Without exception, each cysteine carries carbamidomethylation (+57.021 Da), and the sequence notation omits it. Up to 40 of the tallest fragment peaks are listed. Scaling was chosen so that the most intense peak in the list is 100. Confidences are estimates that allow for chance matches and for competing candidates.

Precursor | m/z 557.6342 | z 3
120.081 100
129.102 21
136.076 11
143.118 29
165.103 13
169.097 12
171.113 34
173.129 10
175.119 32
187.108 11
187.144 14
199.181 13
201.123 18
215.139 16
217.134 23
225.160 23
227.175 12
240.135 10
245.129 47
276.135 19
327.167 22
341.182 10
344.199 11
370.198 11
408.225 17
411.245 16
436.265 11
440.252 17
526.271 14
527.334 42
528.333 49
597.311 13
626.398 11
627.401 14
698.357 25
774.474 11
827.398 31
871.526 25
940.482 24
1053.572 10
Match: GAFQTLLIETADVHR
Est. probability: 99%
Formula: C74H119N21O23
Calculated monoisotopic mass: 1669.8788 Da
Error: +1.2 ppm
Backbone bonds with an ion: 9 of 14
Source protein: Aldehyde dehydrogenase family protein (MXAN_0607, Q1DEP8)
Precursor neutral mass: 1669.881 Da
Fragment matches: imm F at 120.081, y1+ at 175.119, b3+ at 276.135, y3+ at 411.245, y4+ at 526.271, y5+ at 597.311, y6+ at 698.357, y7+ at 827.398, y8+ at 940.482, y9+ at 1053.572

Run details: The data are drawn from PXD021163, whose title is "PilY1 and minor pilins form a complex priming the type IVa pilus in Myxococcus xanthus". The origin of the sample is Myxococcus xanthus DK 1622. Sample conditions: strain: DK1622 derivative. The protease here was trypsin. The mass spectrometer used for acquisition was Q Exactive.